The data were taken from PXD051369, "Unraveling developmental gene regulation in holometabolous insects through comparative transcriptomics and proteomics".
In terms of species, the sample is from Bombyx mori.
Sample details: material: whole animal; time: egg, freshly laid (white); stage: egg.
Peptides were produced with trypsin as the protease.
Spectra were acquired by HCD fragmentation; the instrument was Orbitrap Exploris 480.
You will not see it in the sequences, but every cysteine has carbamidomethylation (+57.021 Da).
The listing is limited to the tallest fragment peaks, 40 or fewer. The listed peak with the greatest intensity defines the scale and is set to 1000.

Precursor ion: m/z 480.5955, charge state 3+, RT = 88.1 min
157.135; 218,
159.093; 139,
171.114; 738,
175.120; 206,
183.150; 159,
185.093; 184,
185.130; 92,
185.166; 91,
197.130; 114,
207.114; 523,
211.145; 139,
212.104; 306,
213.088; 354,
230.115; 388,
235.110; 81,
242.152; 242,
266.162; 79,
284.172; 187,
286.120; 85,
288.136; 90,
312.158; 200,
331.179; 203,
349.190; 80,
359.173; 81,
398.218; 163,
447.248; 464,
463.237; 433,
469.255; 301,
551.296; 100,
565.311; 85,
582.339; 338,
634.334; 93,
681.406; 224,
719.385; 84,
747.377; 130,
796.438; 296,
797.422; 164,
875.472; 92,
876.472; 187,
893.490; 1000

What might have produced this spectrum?
GIAASFPDVLANHK, probability 99%

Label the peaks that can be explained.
[(157.135, "int. IA-CO"), (171.114, "b2+"), (185.093, "int. PD-CO"), (185.130, "int. IA"), (207.114, "int. SF-CO"), (212.104, "int. AAS-H2O"), (213.088, "int. PD"), (230.115, "int. AAS"), (235.110, "int. SF"), (242.152, "b3+"), (266.162, "y2-H2O+"), (284.172, "y2+"), (312.158, "int. PDV"), (398.218, "y3+"), (447.248, "y8++"), (469.255, "y4+"), (565.311, "y5-NH3+"), (582.339, "y5+"), (681.406, "y6+"), (796.438, "y7+"), (875.472, "y8-H2O+"), (876.472, "y8-NH3+"), (893.490, "y8+")]

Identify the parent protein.
Sorting nexin (101740506, A0A8R2G958), residues 462 to 475.